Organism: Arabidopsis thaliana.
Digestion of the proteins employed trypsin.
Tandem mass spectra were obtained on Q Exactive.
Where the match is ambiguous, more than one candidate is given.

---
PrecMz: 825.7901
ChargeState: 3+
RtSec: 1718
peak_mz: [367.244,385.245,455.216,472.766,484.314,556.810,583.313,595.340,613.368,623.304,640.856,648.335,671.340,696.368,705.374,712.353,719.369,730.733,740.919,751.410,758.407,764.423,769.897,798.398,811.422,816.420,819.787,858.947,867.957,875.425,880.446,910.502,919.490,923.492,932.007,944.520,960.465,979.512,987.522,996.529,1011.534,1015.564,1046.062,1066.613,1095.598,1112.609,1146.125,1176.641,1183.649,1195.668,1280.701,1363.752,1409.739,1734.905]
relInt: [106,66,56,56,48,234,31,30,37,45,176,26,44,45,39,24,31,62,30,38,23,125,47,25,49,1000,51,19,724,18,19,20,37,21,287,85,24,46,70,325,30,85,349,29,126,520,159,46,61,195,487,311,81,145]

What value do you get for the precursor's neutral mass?
Evaluating 3 × (m/z − 1.00728) gives 2474.348 Da.

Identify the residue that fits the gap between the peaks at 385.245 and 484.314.
Peak-to-peak difference 99.069; matches valine (V), residue mass 99.068.

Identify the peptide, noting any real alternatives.
ALTVVEKPVEEPAPAKPASASLDR
Conf.: 0.99

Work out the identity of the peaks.
ion	m/z
b4	385.245
internal-PVEE	455.216
y9²⁺	472.766
b5	484.314
y11²⁺	556.810
internal-PVEEPA	623.304
y13²⁺	640.856
y6	648.335
y14-H2O²⁺	696.368
y14²⁺	705.374
y7	719.369
y21³⁺	730.733
y15²⁺	769.897
y8	816.420
parent-H2O³⁺	819.787
y17-H2O²⁺	858.947
y17²⁺	867.957
y18-NH3²⁺	923.492
y18²⁺	932.007
y9	944.520
y19-H2O²⁺	987.522
y19²⁺	996.529
y10	1015.564
y20²⁺	1046.062
b10	1066.613
y21²⁺	1095.598
y11	1112.609
y22²⁺	1146.125
y12	1183.649
b11	1195.668
y13	1280.701
b13	1363.752
y14	1409.739
y17	1734.905